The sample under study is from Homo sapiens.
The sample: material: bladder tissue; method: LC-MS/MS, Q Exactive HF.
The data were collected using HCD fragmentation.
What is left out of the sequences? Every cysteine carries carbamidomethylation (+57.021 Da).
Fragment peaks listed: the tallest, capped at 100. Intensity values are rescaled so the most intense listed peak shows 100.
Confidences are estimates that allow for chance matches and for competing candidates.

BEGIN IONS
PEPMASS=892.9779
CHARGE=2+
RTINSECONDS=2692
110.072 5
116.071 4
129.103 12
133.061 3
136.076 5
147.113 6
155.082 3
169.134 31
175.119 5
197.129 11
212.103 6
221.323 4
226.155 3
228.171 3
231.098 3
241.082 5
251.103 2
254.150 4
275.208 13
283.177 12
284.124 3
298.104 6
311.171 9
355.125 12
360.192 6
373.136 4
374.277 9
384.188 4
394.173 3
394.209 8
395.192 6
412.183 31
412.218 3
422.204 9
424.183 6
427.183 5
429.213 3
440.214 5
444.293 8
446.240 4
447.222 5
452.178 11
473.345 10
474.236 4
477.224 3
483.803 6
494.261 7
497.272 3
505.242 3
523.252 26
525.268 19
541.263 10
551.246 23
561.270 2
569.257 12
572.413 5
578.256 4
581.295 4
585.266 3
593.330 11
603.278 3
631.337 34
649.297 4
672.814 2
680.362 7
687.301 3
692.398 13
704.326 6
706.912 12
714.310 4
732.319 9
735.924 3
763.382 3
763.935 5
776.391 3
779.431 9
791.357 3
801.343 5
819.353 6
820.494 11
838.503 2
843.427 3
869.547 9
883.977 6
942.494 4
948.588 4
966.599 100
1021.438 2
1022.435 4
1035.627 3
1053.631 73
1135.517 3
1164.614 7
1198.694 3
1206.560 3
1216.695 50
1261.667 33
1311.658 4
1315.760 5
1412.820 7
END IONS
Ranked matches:
#1 EEGGPVYSPPAEVVVKK (high, 99%)
Modifications: none; Explained intensity: 61%; Protein: Mitochondrial proton/calcium exchanger protein (LETM1, O95202); Residues: 135-151; Organism: Homo sapiens; Observed mass: 1783.941 Da
Fragment assignments:
129.103	y1-H2O+
136.076	imm Y
147.113	y1+
155.082	internal-GP
169.134	internal-PV-CO
197.129	internal-PV
212.103	internal-GGP
228.171	internal-VK
231.098	a2+
241.082	b2-H2O+
251.103	internal-YS
254.150	internal-GPV
275.208	y2+
298.104	b3-H2O+
311.171	internal-GGPV
355.125	b4-H2O+
360.192	internal-PVY
373.136	b4+
374.277	y3+
395.192	internal-PPAE
447.222	internal-PVYS
452.178	b5-H2O+
473.345	y4+
483.803	y9++
494.261	internal-PPAEV
541.263	a6+
551.246	b6-H2O+
569.257	b6+
572.413	y5+
593.330	internal-PPAEVV
704.326	a7+
706.912	y13++
714.310	b7-H2O+
732.319	b7+
763.935	y15++
791.357	a8+
801.343	b8-H2O+
819.353	b8+
869.547	y8+
883.977	parent-H2O++
948.588	y9-H2O+
966.599	y9+
1035.627	y10-H2O+
1053.631	y10+
1198.694	y11-H2O+
1216.695	y11+
1315.760	y12+
1412.820	y13+